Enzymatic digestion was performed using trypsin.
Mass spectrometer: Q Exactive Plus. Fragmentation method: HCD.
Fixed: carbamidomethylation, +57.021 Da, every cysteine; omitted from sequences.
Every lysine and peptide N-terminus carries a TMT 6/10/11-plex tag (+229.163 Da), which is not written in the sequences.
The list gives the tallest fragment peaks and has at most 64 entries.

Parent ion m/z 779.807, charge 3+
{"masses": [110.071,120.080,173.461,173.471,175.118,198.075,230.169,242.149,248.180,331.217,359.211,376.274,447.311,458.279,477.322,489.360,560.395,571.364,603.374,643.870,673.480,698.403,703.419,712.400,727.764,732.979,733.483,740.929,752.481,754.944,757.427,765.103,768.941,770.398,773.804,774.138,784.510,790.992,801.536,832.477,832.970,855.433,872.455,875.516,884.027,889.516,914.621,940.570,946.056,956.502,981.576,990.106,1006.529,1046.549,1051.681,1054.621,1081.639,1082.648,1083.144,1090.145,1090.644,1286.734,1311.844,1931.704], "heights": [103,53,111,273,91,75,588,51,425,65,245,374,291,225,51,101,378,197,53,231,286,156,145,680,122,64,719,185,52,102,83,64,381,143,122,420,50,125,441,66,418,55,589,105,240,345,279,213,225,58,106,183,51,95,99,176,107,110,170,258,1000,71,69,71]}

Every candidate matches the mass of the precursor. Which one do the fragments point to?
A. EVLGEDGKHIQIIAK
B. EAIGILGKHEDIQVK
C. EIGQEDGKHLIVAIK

Choice A, EVLGEDGKHIQIIAK. Tally of matched b and y ions: 25 for A, 4 for B and 7 for C.

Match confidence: 99%
Ion assignments: 110.07 imm H | 230.17 tag ion | 242.15 internal IQ | 331.22 a1 | 359.21 b1 | 376.27 y1 | 447.31 y2 | 458.28 b2 | 560.40 y3 | 571.36 b3 | 643.87 b8++ | 673.48 y4 | 712.40 b9++ | 733.48 y9++ | 757.43 b5 | 768.94 b10++ | 773.80 parent-H2O+++ | 774.14 parent-NH3+++ | 784.51 y5-NH3 | 790.99 y10++ | 801.54 y5 | 832.97 b11++ | 872.46 b6 | 875.52 y12-NH3++ | 884.03 y12++ | 889.52 b12++ | 914.62 y6 | 940.57 y13++ | 946.06 b13++ | 981.58 b14++ | 990.11 y14++ | 1051.68 y7 | 1286.73 b8